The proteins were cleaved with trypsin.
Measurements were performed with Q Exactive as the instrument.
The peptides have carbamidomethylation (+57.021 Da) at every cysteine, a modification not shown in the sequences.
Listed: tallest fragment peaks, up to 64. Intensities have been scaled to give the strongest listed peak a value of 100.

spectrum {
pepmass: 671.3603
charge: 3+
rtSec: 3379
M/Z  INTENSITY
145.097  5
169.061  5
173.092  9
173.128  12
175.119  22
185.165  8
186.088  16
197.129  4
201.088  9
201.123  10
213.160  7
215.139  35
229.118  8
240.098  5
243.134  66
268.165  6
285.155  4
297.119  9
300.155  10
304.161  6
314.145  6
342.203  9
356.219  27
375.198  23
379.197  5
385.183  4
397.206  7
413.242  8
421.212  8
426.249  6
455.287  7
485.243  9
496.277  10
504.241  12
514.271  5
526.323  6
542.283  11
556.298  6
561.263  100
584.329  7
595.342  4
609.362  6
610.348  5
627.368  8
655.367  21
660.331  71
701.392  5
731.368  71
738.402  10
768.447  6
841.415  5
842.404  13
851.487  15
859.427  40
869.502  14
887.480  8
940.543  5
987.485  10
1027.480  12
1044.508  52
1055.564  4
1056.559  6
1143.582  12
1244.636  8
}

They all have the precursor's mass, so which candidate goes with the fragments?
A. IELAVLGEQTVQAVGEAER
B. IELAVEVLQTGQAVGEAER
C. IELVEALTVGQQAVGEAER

C, sequence IELVEALTVGQQAVGEAER. Matching b and y ions: 11 for A, 12 for B and 18 for C.

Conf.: 99%
Fragment annotation: 175.119 [y1+]; 304.161 [y2+]; 375.198 [y3+]; 504.241 [y4+]; 561.263 [y5+]; 660.331 [y6+]; 731.368 [y7+]; 859.427 [y8+]; 987.485 [y9+]; 1044.508 [y10+]; 1143.582 [y11+]; 243.134 [b2+]; 356.219 [b3+]; 455.287 [b4+]; 584.329 [b5+]; 655.367 [b6+]; 768.447 [b7+]; 869.502 [b8+]; 841.415 [y8-H2O+]; 842.404 [y8-NH3+]; 421.212 [y8-H2O++]; 485.243 [y9-H2O++]; 1027.480 [y10-NH3+]; 851.487 [b8-H2O+]; 215.139 [a2+]; 627.368 [a6+]; 173.092 [int. EA-CO]; 173.128 [int. TV-CO]; 185.165 [int. LV-CO]; 186.088 [int. GQ]; 201.088 [int. EA]; 201.123 [int. TV]; 213.160 [int. LV]; 229.118 [int. VE]; 285.155 [int. VGQ]; 300.155 [int. VEA]; 314.145 [int. GQQ]; 342.203 [int. ELV]; 385.183 [int. GQQA]; 413.242 [int. LVEA]